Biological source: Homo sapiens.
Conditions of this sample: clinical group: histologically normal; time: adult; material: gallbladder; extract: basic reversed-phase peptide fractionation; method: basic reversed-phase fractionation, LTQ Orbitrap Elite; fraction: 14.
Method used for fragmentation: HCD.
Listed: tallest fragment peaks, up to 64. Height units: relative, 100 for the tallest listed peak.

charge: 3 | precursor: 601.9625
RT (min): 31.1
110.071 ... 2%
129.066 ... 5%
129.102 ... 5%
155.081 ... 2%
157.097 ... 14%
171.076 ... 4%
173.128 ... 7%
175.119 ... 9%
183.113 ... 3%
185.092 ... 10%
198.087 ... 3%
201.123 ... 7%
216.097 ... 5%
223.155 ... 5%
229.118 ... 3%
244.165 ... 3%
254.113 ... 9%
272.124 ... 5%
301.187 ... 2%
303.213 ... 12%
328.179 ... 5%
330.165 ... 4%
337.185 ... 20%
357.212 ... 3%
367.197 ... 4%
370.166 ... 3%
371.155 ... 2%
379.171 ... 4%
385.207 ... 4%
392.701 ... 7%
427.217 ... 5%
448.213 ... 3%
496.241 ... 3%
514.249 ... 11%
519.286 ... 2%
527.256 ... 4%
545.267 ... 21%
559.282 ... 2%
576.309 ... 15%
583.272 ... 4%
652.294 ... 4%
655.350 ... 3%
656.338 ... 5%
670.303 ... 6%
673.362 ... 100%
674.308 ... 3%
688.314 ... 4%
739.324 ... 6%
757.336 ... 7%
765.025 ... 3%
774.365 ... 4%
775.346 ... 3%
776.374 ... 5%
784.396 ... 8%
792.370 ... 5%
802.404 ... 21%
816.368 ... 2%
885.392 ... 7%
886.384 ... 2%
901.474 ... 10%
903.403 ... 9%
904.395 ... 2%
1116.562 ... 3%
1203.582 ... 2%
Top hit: SPSLESSSQVEPGTDRK
Estimated probability: 0.99
Molecular formula: C73H122N22O31
Calculated mass: 1802.8646 Da
Error: +0.6 ppm
Protein's organism: Homo sapiens
Precursor neutral mass: 1802.866 Da
Fragment ions: y1-18 = 129.10, internal-PG = 155.08, a2 = 157.10, internal-SL-28 = 173.13, internal-SL-18 = 183.11, b2 = 185.09, internal-SQ-18 = 198.09, internal-SL = 201.12, internal-SQ = 216.10, internal-VE = 229.12, b3-18 = 254.11, b3 = 272.12, y2 = 303.21, y6-18^2+ = 328.18, internal-SLE = 330.17, y6^2+ = 337.19, a4 = 357.21, b4-18 = 367.20, internal-PGTD = 371.16, b4 = 385.21, y7-18^2+ = 392.70, internal-PSLE = 427.22, b5-18 = 496.24, b5 = 514.25, y4 = 519.29, internal-PGTDR = 527.26, y5-17 = 559.28, y5 = 576.31, b6-18 = 583.27, y6-18 = 655.35, y6-17 = 656.34, b7-18 = 670.30, y6 = 673.36, b7 = 688.31, b8-18 = 757.34, b8 = 775.35, y7-18 = 784.40, y7 = 802.40, b9-18 = 885.39, b9-17 = 886.38, y8 = 901.47, b9 = 903.40, y10 = 1116.56